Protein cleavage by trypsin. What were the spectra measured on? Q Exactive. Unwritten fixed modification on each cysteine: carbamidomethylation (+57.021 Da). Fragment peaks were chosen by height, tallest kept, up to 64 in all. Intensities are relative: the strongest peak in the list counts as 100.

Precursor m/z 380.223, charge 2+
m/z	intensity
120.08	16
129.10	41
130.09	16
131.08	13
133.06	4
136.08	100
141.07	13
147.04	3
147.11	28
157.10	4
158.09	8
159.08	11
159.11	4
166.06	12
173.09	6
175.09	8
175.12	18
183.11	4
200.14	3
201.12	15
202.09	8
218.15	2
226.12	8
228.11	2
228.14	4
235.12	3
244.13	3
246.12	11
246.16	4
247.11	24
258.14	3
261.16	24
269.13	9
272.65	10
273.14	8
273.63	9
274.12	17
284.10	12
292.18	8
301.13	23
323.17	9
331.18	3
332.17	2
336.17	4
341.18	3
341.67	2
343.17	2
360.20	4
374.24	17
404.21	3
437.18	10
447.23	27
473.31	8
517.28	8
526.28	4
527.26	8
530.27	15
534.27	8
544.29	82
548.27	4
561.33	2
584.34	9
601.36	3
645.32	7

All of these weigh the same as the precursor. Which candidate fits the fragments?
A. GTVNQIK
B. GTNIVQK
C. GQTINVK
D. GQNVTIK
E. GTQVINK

E: GTQVINK. The counts of b and y ions that match are 4 for A, 4 for B, 2 for C, 1 for D and 6 for E.

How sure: confident, 99%
Identified fragments: 147.11 (y1), 261.16 (y2), 374.24 (y3), 473.31 (y4), 601.36 (y5), 159.08 (b2), 129.10 (y1-18), 130.09 (y1-17), 244.13 (y2-17), 584.34 (y5-17), 141.07 (b2-18), 269.13 (b3-18), 131.08 (a2)